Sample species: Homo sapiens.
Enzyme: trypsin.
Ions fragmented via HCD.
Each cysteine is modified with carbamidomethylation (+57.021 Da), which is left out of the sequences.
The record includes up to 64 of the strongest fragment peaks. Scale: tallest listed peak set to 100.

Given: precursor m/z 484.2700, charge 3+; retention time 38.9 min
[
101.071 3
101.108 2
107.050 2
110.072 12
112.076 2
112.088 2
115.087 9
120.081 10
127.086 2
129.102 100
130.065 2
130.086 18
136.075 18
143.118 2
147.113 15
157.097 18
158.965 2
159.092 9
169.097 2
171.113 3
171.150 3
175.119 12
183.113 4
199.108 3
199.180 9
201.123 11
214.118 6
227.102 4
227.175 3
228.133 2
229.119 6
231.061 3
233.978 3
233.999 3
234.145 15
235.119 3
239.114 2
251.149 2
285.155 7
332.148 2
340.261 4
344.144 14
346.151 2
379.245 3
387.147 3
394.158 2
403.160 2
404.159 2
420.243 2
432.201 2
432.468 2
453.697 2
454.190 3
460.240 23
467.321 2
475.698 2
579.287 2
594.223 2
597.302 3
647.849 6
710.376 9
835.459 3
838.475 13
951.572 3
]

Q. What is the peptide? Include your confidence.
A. (carb)-IDDLIKLHPESK
Reliability: 0.99

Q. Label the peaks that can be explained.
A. imm(K) = 101.108; imm(H) = 110.072; a1 = 129.102; y1-NH3 = 130.086; y1 = 147.113; b1 = 157.097; internal PE-CO = 199.108; internal LI-CO = 199.180; internal DL-CO = 201.123; internal PE = 227.102; internal LI = 227.175; internal DL = 229.119; internal DD = 231.061; y2 = 234.145; internal HP = 235.119; internal LH = 251.149; internal DDL = 344.144; internal KLH = 379.245; b3 = 387.147; y4 = 460.240; y5-H2O = 579.287; y5 = 597.302; y11^2 = 647.849; y6 = 710.376; y7 = 838.475; y8 = 951.572

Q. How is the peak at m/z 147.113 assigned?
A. m/z 147.113: y1, the last residue (K), charge 1+.

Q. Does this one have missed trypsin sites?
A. The enzyme failed to cut after K6, giving a count of 1.